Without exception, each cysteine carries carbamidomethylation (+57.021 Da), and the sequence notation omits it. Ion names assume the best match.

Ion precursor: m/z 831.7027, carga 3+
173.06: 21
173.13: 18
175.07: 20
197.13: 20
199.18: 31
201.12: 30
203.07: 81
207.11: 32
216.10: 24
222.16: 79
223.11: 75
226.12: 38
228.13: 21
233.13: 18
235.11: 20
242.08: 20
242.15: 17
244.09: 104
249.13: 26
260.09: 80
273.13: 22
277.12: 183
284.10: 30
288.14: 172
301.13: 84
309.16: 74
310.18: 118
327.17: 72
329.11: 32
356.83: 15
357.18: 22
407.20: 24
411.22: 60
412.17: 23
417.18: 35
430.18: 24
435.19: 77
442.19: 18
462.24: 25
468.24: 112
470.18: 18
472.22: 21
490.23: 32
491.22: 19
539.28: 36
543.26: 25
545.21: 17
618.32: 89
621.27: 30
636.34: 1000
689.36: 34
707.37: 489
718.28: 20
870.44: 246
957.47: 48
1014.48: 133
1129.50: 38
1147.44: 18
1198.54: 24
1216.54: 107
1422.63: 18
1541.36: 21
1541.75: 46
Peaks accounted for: y2 (310.18) | y3 (411.22) | y4 (468.24) | y5 (539.28) | y6 (636.34) | y7 (707.37) | y8 (870.44) | y9 (957.47) | y10 (1014.48) | y11 (1129.50) | y12 (1216.54) | b4 (435.19) | b5 (621.27) | y6-H2O (618.32) | y7-H2O (689.36) | y12-H2O (1198.54) | b3-H2O (288.14) | b4-H2O (417.18) | b6-NH3 (718.28) | b10-NH3 (1147.44) | int(DG) (173.06) | int(LS-CO) (173.13) | int(SD-CO) (175.07) | int(LS) (201.12) | int(SD) (203.07) | int(YA-CO) (207.11) | int(PAG) (226.12) | int(YA) (235.11) | int(SDG-H2O) (242.08) | int(GAL) (242.15) | int(DGA) (244.09) | int(TF) (249.13) | int(SDG) (260.09) | int(WN-CO) (273.13) | int(FE) (277.12) | int(WN) (301.13) | int(PAGT) (327.17) | int(DGAL) (357.18) | int(EWN-H2O) (412.17) | int(EWN) (430.18) | int(PAGTY) (490.23)
Putative peptide: GTFEWNWDGALSDGSYAPAGTYK (confidence 99%)
Monoisotopic mass: 2492.0921 Da
Bond coverage: 13 of 22
Protein match: Minor extracellular protease vpr (SMACR_06677, A0A8S8ZWB8)
Location: 812-834
Measured neutral mass: 2492.086 Da

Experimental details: The sample was obtained from Sordaria macrospora. Sample details: material: mycelium, biotin affinity-enriched proteins; medium: Biomalt maize medium. Digestion of the proteins employed trypsin. Analysis was carried out on Q Exactive HF. These are deconvoluted peaks, so an ion of higher charge, the precursor included, can appear at its 1+ m/z.